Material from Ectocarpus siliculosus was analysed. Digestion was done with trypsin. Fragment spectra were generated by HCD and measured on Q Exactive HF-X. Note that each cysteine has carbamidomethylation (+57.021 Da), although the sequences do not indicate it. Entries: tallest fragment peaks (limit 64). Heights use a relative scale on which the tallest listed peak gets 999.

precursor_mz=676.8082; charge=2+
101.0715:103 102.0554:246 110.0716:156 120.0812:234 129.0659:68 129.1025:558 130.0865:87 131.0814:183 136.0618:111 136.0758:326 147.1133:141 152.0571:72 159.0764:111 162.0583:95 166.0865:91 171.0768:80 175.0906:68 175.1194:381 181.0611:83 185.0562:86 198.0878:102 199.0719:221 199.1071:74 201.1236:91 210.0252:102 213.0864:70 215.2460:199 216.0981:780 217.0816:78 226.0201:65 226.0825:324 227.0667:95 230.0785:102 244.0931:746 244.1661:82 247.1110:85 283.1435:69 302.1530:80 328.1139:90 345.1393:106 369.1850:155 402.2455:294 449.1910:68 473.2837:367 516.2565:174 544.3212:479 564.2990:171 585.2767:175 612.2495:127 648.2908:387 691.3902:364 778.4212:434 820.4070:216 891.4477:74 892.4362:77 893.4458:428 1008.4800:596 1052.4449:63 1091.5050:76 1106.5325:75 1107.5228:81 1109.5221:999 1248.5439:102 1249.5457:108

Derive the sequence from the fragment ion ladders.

Precursor (2+) at m/z 676.8082: neutral mass 1351.602 Da.

y ions read from the C-terminal end; the starting point is water plus a proton (19.018):
y1 175.1194: +156.1016 = R
y? 402.2455: +227.1261 = maybe A + R, or L/I + N, or Q + V; order not shown
y? 473.2837: +71.0382 = A
y? 544.3212: +71.0375 = A
y? 691.3902: +147.0690 = F
y? 778.4212: +87.0310 = S
y? 893.4458: +115.0246 = D
y? 1008.4800: +115.0342 = D
y? 1109.5221: +101.0421 = T
Step from the final y ion to the whole peptide (MH+): 243.09 = maybe D + Q, or E + N, or G + W; order not shown

b ladder as read from the N-terminus, with a proton (1.007) as the base:
b2 244.0931: +243.0858 = maybe D + Q, or E + N, or G + W; order not shown
b3 345.1393: +101.0462 = T

From these steps alone: [243.0858 Da]TDDSFAA[227.1261 Da]R.

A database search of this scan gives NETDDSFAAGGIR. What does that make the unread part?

Gap 243.0858 -> NE (243.086)
Gap 227.1261 -> GGI (227.127)
Its calculated mass is 1351.600 Da, and the precursor gives 1351.602.

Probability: 99%
Peak labels: 101.0715 int. AG-CO | 102.0554 imm(E) | 120.0812 imm(F) | 129.0659 int. AG | 175.1194 y1 | 199.0719 int. TD-H2O | 216.0981 a2 | 217.0816 int. TD | 226.0825 b2-H2O | 227.0667 b2-NH3 | 244.0931 b2 | 328.1139 b3-NH3 | 345.1393 b3 | 402.2455 y4 | 473.2837 y5 | 544.3212 y6 | 691.3902 y7 | 778.4212 y8 | 893.4458 y9 | 1008.4800 y10 | 1091.5050 y11-H2O | 1109.5221 y11